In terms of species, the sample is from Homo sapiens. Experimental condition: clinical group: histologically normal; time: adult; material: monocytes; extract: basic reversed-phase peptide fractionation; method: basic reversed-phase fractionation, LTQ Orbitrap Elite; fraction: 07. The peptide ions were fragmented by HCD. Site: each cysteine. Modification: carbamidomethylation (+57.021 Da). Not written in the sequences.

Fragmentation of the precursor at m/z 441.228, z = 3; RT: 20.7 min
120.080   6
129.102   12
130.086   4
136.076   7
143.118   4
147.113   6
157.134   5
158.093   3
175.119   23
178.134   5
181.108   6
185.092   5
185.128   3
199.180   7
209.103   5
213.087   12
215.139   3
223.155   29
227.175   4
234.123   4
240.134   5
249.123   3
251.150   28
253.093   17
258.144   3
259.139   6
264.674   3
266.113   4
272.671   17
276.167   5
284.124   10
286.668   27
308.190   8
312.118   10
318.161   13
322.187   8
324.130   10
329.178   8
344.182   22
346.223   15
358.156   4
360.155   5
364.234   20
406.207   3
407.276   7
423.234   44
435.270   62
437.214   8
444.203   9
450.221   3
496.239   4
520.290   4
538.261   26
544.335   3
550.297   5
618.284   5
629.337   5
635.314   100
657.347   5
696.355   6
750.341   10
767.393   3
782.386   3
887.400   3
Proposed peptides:
1. HLLAHDPDFTR, almost certain
Mods: none | Molecular formula: C59H88N18O17 | Bonds covered: 9 of 10 | Observed mass: 1320.662 Da | Residues whose order the peaks leave open: H1-L2
Fragment annotation:
  120.080 F immonium
  157.134 LA-CO internal
  158.093 y1-NH3
  175.119 y1
  181.108 AH-CO internal
  185.092 DP-CO internal
  185.128 LA internal
  199.180 LL-CO internal
  209.103 AH internal
  213.087 DP internal
  223.155 a2
  227.175 LL internal
  249.123 FT internal
  251.150 b2
  253.093 HD internal
  259.139 y2-NH3
  276.167 y2
  286.668 b5^2
  318.161 y5^2
  322.187 LAH internal
  324.130 AHD internal
  344.182 b6^2
  346.223 b3-H2O
  360.155 PDF internal
  364.234 b3
  406.207 y3-NH3
  407.276 a4
  423.234 y3
  435.270 b4
  437.214 LAHD internal
  444.203 y7^2
  450.221 b8^2
  538.261 y4
  618.284 y5-NH3
  635.314 y5
  750.341 y6
  887.400 y7